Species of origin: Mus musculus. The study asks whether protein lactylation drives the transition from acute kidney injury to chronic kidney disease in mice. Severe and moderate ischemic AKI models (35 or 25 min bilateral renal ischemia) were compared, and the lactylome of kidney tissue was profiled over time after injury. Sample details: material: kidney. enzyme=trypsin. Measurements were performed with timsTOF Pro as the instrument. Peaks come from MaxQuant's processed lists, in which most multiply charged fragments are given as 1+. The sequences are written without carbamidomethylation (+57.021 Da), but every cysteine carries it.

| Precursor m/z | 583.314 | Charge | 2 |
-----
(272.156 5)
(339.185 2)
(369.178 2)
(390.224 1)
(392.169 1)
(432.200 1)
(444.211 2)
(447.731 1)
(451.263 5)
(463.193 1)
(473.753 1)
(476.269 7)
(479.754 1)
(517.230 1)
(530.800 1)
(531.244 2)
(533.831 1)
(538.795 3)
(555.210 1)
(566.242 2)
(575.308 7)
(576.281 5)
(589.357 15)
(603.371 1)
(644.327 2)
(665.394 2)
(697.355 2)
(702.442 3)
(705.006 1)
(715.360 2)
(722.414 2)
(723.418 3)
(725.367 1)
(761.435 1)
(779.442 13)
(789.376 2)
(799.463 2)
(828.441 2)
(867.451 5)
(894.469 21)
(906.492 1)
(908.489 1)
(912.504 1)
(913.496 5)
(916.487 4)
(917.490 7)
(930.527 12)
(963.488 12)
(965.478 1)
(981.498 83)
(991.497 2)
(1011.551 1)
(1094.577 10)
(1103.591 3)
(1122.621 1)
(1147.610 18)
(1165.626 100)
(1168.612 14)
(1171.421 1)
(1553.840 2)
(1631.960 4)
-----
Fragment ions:
272.156 → b3
369.178 → b4-H2O
390.224 → y6 2+
444.211 → b5
447.731 → y7 2+
451.263 → y3
538.795 → y9-H2O 2+
665.394 → y4
697.355 → b7-H2O
715.360 → b7
722.414 → y5
779.442 → y6
828.441 → b8
894.469 → y7
963.488 → y8-H2O
981.498 → y8
991.497 → b9
1094.577 → y9
Peptide candidates: {"ALSDGGK(hib)LYR": "probable, 90%"}
Intensity explained: 40%; Backbone bonds with an ion: 9 of 9; Protein match: Calbindin (Calb1, P12658); Position in protein: 240-249; Taxon: Mus musculus